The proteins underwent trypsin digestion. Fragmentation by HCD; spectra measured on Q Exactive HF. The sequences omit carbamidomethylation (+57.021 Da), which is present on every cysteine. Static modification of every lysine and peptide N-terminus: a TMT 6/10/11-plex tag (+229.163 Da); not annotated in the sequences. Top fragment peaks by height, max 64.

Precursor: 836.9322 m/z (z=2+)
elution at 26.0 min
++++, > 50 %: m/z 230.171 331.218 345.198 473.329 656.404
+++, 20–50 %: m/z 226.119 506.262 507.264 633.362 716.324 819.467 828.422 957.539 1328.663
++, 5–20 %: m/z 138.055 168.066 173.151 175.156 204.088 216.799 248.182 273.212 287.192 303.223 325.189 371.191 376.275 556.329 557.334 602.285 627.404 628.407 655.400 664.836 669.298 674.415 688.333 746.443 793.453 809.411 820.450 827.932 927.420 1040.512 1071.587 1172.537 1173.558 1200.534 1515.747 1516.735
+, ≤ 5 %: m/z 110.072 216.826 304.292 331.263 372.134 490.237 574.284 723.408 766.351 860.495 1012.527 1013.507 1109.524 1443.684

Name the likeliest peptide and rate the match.
* DPCNPNLCPK 99%

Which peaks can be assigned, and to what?
* 230.171 = intact tag
* 325.189 = internal PNL
* 345.198 = b1
* 372.134 = internal PCN
* 376.275 = y1
* 473.329 = y2
* 574.284 = a3
* 602.285 = b3
* 633.362 = y3
* 664.836 = y9++
* 688.333 = a4
* 716.324 = b4
* 746.443 = y4
* 827.932 = p-H2O++
* 828.422 = p-NH3++
* 860.495 = y5
* 927.420 = b6
* 957.539 = y6
* 1040.512 = b7
* 1071.587 = y7
* 1172.537 = a8
* 1200.534 = b8
* 1328.663 = y9